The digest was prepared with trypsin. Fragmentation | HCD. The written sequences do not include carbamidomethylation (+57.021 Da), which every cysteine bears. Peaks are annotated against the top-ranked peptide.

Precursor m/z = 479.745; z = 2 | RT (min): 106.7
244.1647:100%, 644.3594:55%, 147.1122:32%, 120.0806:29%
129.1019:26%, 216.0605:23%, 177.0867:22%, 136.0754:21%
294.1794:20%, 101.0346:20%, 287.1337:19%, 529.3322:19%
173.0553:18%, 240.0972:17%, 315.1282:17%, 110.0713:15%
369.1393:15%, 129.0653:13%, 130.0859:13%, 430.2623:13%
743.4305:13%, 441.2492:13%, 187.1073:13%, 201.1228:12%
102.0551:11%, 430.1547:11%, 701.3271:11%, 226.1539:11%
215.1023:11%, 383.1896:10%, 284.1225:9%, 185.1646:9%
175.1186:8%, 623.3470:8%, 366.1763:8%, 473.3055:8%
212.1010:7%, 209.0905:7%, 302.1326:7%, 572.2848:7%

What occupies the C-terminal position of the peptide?
Lysine (K).

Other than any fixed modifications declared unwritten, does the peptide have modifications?
Modified: yes (carbamylation on the N-terminus).

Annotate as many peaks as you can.
| m/z | ion |
|---|---|
| 147.1122 | y1 +K |
| 244.1647 | y2 +P |
| 430.2623 | y4 +SV |
| 529.3322 | y5 +V |
| 644.3594 | y6 +D |
| 743.4305 | y7 +V |
| 101.0346 | b1 +(carb)-G |
| 216.0605 | b2 +D |
| 315.1282 | b3 +V |
| 430.1547 | b4 +D |
| 129.1019 | y1-H2O |
| 130.0859 | y1-NH3 |
| 226.1539 | y2-H2O |
| 287.1337 | a3 |
| 187.1073 | int. VS |
| 215.1023 | int. DV |
| 284.1225 | int. DVS-H2O |
| 302.1326 | int. DVS |

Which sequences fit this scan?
{"(carb)-GDVDVSVPK": 0.99}

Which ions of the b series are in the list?
b1, b2, b3 and b4.

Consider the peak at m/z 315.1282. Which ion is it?
For m/z 315.1282, the assignment is b3: the first 3 residues (GDV), charge 1+.

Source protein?
Neuroblast differentiation-associated protein AHNAK (AHNAK, Q09666), residues 1211 to 1219.